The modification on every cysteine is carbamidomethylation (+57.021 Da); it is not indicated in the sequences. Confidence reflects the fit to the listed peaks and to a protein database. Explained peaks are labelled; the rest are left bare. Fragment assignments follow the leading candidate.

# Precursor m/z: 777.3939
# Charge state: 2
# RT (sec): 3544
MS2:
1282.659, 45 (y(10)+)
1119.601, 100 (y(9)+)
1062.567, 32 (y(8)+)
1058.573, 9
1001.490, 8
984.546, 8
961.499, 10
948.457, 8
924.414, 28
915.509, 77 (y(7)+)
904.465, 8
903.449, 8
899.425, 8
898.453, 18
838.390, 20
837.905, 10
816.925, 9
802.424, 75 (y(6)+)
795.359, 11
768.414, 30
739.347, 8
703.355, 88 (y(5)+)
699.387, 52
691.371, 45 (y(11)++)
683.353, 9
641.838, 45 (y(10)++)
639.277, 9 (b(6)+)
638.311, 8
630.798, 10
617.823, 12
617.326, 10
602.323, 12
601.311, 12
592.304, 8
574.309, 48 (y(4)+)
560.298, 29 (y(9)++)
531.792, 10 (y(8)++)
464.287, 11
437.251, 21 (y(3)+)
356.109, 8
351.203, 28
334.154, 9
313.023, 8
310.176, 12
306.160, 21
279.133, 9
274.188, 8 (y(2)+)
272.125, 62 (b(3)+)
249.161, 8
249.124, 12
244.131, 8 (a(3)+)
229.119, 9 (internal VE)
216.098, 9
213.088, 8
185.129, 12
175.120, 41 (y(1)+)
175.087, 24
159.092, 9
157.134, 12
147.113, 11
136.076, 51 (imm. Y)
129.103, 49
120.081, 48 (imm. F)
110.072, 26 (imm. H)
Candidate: GDVYGFLVEHYVR
Confidence in the match: 99%
Not ruled out: none close
Chemical formula: C73H104N18O20 | Monoisotopic mass: 1552.7674 Da | Bonds covered: 11 of 12 | Protein match: Intraflagellar transport protein 140 homolog (IFT140, Q96RY7) | Location: 1376-1388 | Organism: Homo sapiens | Precursor neutral mass: 1552.773 Da | Residues the ladder does not order: G1-D2

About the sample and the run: This one is from Homo sapiens. Dissociation method: HCD.